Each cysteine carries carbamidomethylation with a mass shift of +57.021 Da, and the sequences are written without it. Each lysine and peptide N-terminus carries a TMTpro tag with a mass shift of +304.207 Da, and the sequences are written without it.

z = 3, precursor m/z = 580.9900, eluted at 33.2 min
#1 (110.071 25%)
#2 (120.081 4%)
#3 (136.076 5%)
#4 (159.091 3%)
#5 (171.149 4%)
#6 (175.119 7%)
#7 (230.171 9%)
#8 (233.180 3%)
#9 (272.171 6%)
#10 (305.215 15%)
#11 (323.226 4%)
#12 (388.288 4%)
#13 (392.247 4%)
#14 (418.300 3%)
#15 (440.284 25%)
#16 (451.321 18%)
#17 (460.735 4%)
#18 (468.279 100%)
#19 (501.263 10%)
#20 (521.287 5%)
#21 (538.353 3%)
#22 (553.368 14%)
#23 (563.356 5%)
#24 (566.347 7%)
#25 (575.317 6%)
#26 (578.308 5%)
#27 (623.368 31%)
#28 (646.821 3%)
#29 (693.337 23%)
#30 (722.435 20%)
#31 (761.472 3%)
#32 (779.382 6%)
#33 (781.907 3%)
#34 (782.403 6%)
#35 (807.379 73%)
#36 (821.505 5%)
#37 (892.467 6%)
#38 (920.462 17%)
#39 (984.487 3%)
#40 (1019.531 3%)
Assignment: SEGDNIVVGDK
Confidence: 99%
Modifications: only the fixed ones
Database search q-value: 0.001
From protein: Inositol 1,4,5-trisphosphate-gated calcium channel ITPR2 (ITPR2, Q14571)
Organism: Homo sapiens
Measured neutral mass: 1739.948 Da
Residues the ladder does not order: none
Peak assignments:
- 305.215: intact tag
- 392.247: b1
- 451.321: y1
- 521.287: b2
- 566.347: y2
- 575.317: p-NH3+++
- 578.308: b3
- 623.368: y3
- 693.337: b4
- 722.435: y4
- 779.382: a5
- 807.379: b5
- 821.505: y5
- 892.467: a6
- 920.462: b6
- 1019.531: b7

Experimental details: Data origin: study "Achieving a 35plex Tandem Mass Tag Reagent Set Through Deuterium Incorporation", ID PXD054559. The sample material stems from Homo sapiens. Experimental condition: material: cells. The protease used was trypsin. Fragmented using HCD.